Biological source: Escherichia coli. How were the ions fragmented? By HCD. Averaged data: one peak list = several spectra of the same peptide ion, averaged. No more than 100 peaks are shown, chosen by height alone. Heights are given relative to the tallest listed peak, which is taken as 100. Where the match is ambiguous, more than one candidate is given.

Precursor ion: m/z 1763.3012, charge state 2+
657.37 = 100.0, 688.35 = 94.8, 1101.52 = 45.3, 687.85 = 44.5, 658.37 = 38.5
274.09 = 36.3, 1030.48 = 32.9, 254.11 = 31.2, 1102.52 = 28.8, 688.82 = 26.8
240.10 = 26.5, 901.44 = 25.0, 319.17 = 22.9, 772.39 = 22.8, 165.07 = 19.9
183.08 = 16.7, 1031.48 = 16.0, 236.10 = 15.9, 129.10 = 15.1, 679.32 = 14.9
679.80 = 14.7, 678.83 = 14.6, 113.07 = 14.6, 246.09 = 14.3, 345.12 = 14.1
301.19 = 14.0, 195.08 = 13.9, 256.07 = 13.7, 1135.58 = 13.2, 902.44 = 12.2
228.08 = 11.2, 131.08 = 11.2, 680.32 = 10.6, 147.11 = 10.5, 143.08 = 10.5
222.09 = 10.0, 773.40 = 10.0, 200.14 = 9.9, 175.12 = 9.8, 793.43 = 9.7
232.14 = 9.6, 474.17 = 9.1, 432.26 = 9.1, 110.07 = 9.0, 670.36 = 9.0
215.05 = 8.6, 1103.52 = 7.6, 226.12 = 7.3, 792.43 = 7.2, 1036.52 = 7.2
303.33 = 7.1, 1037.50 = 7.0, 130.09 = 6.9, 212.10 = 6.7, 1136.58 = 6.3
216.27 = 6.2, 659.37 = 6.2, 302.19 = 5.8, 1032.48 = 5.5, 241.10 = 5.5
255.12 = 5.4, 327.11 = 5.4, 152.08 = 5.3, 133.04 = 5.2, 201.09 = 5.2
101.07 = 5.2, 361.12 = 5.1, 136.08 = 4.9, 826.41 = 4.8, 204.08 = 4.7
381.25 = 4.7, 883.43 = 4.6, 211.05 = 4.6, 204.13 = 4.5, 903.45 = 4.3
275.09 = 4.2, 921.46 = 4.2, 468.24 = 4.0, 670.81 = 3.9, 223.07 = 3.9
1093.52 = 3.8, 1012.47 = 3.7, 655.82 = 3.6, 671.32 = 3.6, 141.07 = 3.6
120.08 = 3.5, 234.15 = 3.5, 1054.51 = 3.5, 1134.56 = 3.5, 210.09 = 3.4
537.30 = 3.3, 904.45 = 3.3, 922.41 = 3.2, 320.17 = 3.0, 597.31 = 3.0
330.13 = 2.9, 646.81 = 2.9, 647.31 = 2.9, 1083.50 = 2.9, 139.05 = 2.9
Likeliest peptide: GGNWIYEWATQAM[Oxidation]VWQQKAC[Carbamidomethyl]AEEDPQLSGR
Posterior probability: 80%
Assigned peaks: 657.37 = y6, 1101.52 = y10, 658.37 = y6 isotope, 1030.48 = y9, 1102.52 = y10 isotope, 901.44 = y8, 319.17 = y3, 772.39 = y7, 1031.48 = y9 isotope, 902.44 = y8 isotope, 773.40 = y7 isotope, 175.12 = y1, 232.14 = y2, 432.26 = y4, 1103.52 = y10 2nd isotope, 659.37 = y6 2nd isotope, 1032.48 = y9 2nd isotope, 133.04 = imm(C(cam)), 101.07 = imm(Q), 361.12 = int(C[Carbamidomethyl]AE), 136.08 = imm(Y), 883.43 = y8-H2O, 903.45 = y8 2nd isotope, 1012.47 = y9-H2O, 904.45 = y8 3rd isotope, 320.17 = y3 isotope, 330.13 = int(AEE), 1083.50 = y10-H2O